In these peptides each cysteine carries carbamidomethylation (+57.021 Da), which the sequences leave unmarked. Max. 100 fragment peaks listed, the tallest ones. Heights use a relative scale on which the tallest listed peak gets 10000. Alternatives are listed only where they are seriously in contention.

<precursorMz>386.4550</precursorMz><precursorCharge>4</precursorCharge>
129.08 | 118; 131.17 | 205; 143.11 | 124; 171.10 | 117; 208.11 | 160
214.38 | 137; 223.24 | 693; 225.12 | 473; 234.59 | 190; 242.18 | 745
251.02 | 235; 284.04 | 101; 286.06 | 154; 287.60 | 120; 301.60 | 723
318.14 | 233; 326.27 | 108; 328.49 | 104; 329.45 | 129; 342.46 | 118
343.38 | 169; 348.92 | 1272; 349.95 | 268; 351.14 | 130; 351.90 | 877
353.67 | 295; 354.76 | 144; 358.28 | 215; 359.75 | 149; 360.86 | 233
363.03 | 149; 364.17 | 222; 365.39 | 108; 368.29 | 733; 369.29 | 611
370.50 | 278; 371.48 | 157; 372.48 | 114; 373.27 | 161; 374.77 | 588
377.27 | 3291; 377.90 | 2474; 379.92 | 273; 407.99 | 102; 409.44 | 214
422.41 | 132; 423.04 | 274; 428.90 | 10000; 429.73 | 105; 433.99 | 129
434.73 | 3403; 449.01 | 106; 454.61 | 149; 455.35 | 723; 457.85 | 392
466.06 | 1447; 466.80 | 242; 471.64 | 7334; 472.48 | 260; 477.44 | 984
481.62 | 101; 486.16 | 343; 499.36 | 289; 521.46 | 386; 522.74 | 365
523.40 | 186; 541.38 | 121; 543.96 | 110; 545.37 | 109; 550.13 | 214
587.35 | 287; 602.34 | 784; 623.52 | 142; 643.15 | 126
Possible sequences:
* LQQELNDKENRR [99%]
Molecular formula: C62H107N23O23
Calculated mass: 1541.7910 Da
Bond coverage: 7 of 11
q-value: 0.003
Order not shown by the fragments: K8-R12
Peak annotations: y10+++ (434.73); y7++ (466.06); y8+++ (348.92); y11+++ (477.44); y5++ (351.90); b2 (242.18); b2-NH3 (225.12); y8++ (522.74); b4 (499.36); y9++ (587.35); y6++ (409.44)

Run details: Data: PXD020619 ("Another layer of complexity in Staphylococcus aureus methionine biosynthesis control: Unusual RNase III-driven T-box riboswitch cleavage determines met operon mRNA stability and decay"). The origin of the sample is Staphylococcus aureus subsp. aureus str. Newman. Protease: trypsin. The spectra were recorded with CID fragmentation. Fragments were measured at unit resolution, so match them within 0.5 m/z.